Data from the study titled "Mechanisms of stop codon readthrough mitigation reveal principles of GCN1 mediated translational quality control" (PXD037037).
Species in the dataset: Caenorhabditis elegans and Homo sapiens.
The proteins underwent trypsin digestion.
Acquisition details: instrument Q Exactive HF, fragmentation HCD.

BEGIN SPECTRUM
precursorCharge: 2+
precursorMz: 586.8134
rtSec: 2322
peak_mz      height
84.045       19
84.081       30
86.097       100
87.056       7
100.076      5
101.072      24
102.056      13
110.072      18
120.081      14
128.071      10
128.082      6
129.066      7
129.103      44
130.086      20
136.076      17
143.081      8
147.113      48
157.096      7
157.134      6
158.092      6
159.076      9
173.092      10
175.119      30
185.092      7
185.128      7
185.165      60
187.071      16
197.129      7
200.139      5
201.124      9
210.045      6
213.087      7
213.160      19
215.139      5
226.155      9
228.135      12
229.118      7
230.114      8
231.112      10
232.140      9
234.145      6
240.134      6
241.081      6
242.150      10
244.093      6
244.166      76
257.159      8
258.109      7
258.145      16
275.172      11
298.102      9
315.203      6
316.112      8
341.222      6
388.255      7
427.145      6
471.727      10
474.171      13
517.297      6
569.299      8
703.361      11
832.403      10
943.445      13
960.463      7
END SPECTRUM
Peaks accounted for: {"y1 +K": 147.113, "y2 +Q": 275.172, "y3 +L": 388.255, "y4 +E": 517.297, "y6 +GE": 703.361, "y7 +E": 832.403, "y8 +Q": 960.463, "b2 +IV": 213.160, "b3 +Q": 341.222, "y1-H2O": 129.103, "y1-NH3": 130.086, "y2-H2O": 257.159, "y2-NH3": 258.145, "y8-NH3": 943.445, "y8-H2O^2+": 471.727, "a2": 185.165, "int EGE-H2O": 298.102, "int EGE": 316.112, "immonium E-H2O": 84.045, "immonium K-NH3": 84.081, "immonium L/I": 86.097, "immonium Q": 101.072, "immonium E": 102.056}
Peptide: IVQEGEELQK, very strong
Molecular formula: C50H85N13O19; Theoretical neutral mass: 1171.6085 Da; Error: +3.2 ppm; Backbone bonds with an ion: 7 of 9; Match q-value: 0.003; Protein match: DNA repair protein rad-50 (rad-50, O44199); Protein positions: 825-834; Organism: Caenorhabditis elegans; Stretches of unproven order: I1-V2, G5-E6